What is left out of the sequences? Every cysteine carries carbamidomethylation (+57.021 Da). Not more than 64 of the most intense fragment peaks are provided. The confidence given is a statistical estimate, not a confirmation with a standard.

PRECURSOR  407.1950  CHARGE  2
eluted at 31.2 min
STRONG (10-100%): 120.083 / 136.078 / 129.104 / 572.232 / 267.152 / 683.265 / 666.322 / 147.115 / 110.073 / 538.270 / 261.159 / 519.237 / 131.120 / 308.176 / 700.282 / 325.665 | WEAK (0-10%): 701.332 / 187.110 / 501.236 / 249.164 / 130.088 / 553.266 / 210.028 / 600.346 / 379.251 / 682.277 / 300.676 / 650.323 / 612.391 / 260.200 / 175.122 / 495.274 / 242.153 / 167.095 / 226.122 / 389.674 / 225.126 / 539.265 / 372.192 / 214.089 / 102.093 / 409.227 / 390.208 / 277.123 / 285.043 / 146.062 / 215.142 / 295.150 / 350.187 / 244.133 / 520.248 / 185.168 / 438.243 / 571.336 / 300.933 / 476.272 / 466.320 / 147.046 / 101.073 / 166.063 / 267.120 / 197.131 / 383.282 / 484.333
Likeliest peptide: YPDGFSK
Match confidence: probable
Next best: none
PTMs: none; Molecular formula: C38H52N8O12; Mass error: +6.1 ppm; Intensity explained: 37%; Bond coverage: 4 of 6; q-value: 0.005
Peak labels: y1 = 147.115 | y4 = 438.243 | y5 = 553.266 | y6 = 650.323 | y6^2 = 325.665 | y1-H2O = 129.104 | y1-NH3 = 130.088 | Imm-F = 120.083 | Imm-Y = 136.078

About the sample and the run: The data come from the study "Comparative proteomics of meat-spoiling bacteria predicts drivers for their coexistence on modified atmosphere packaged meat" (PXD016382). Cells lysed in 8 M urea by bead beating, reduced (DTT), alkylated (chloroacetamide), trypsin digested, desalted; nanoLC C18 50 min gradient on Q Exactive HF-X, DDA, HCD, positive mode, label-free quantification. Conditions of this sample: material: bacterial cells; medium: meat simulation medium; time: exponential growth phase. Proteolysis was carried out with trypsin. How were the spectra acquired? On Q Exactive HF-X, using HCD.